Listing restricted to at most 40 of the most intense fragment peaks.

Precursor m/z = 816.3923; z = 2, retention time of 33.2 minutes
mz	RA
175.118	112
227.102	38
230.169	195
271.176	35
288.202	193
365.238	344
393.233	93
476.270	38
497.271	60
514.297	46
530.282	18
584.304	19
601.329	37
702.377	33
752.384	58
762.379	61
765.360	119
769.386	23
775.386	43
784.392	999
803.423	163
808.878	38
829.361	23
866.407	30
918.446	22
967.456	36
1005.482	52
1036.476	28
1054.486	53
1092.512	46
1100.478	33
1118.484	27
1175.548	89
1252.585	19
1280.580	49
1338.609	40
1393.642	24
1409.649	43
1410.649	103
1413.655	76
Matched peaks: 175.118 [y1], 288.202 [y2], 514.297 [y4], 601.329 [y5], 702.377 [y6], 803.423 [y7], 918.446 [y8], 1005.482 [y9], 1092.512 [y10], 393.233 [b1], 829.361 [b5], 1118.484 [b8], 271.176 [y2-NH3], 497.271 [y4-NH3], 584.304 [y5-NH3], 1175.548 [y11-CH4SO], 476.270 [b2-CH4SO], 765.360 [b5-CH4SO], 866.407 [b6-CH4SO], 967.456 [b7-CH4SO], 1054.486 [b8-CH4SO], 1100.478 [b8-H2O], 1280.580 [b10-CH4SO], 365.238 [a1], 784.392 [precursor-CH4SO²⁺], 230.169 [intact tag]
Candidate peptides:
#1 (+229.16)-YM(+15.99)SSDTTSPELR (confidence 0.99)
Modified residues: a TMT 6/10/11-plex tag on the N-terminus and oxidation on M2 | Theoretical neutral mass: 1630.7711 Da | Precursor mass error: -0.7 ppm | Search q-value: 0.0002 | Protein match: Paired amphipathic helix protein Sin3a (Sin3a, Q60520) | Species: Mus musculus | Residues whose order the peaks leave open: P9-E10

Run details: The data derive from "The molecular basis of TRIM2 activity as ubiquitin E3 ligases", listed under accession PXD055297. The study's record names Homo sapiens and Mus musculus. Recorded for this sample: method: TMT isobaric labelling, high pH reversed-phase fractionation, nanoLC-MS/MS DDA; fraction: fraction 7. Digested with trypsin. The experiment used HCD for fragmentation.